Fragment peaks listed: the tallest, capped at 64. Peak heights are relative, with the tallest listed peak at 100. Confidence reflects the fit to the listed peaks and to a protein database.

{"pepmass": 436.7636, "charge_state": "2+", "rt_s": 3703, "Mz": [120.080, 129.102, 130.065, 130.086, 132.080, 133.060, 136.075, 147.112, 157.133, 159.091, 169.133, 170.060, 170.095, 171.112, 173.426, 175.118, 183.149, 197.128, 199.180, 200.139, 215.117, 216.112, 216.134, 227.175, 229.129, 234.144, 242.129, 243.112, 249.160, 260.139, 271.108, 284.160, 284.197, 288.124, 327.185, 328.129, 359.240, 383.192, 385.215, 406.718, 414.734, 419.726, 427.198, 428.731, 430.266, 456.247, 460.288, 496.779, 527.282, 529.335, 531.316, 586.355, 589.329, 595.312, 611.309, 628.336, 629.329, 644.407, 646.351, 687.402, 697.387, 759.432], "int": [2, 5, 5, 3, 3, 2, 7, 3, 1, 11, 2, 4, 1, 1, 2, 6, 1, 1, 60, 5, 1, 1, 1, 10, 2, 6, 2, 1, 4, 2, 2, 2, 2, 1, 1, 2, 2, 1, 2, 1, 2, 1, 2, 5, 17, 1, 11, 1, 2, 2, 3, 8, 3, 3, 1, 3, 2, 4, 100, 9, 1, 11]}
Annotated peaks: 175.118 -> y1; 359.240 -> y3; 460.288 -> y4; 589.329 -> y5; 646.351 -> y6; 759.432 -> y7; 227.175 -> b2; 284.197 -> b3; 229.129 -> y2-17; 628.336 -> y6-18; 629.329 -> y6-17; 199.180 -> a2; 171.112 -> internal IG
Candidates:
* LIGETIAR	99%
Precursor mass error: -0.1 ppm; Intensity explained: 59%; Bonds covered: 6 of 7; Protein: V/A-type H+-transporting ATPase subunit E (ABID13_002463, A0A3E2VC59); Organism: Enterocloster citroniae; Measured neutral mass: 871.513 Da

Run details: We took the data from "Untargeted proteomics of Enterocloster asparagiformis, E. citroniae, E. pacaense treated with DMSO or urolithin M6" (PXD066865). Sample details: material: cell lysate; treatment: vehicle (DMSO); time: 4 h. Digestion was done with trypsin. Acquisition instrument: Orbitrap Fusion.